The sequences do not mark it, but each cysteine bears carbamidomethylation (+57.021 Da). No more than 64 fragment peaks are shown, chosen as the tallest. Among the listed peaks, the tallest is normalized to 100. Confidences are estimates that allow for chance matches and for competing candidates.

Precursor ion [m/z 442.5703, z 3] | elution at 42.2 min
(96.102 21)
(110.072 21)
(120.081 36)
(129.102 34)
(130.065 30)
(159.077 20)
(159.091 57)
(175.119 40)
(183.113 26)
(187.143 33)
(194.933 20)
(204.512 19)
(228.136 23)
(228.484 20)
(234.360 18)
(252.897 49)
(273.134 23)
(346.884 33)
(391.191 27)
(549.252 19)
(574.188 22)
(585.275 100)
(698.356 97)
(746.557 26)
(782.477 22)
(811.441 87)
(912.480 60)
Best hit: INWTIIGHSER, almost certain
Modified residues: none | Chemical formula: C59H92N18O17 | Mass error: +0.2 ppm | Share of listed intensity explained: 52% | Backbone bonds with an ion: 7 of 10 | Source protein: Triosephosphate isomerase (ASPBRDRAFT_165916, A0A1L9UZR2) | Residues: 87-97 | Protein's organism: Aspergillus brasiliensis | Neutral mass: 1324.689 Da
Fragment ions:
(96.102 21) (unassigned)
(110.072 21) (imm H)
(120.081 36) (unassigned)
(129.102 34) (unassigned)
(130.065 30) (unassigned)
(159.077 20) (unassigned)
(159.091 57) (imm W)
(175.119 40) (y1)
(183.113 26) (unassigned)
(187.143 33) (unassigned)
(194.933 20) (unassigned)
(204.512 19) (unassigned)
(228.136 23) (b2)
(228.484 20) (unassigned)
(234.360 18) (unassigned)
(252.897 49) (unassigned)
(273.134 23) (unassigned)
(346.884 33) (unassigned)
(391.191 27) (y3)
(549.252 19) (unassigned)
(574.188 22) (unassigned)
(585.275 100) (y5)
(698.356 97) (y6)
(746.557 26) (unassigned)
(782.477 22) (unassigned)
(811.441 87) (y7)
(912.480 60) (y8)

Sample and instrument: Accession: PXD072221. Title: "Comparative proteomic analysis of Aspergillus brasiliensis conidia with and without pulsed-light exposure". The biological material was derived from Aspergillus brasiliensis CBS 101740. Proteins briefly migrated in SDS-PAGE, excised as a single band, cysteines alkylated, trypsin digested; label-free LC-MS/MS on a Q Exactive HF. Conditions of this sample: strain: CBS 101740; material: conidia; treatment: untreated control; dose: 0 J/cm2. Digestion protease: trypsin. For these measurements the instrument was Q Exactive HF.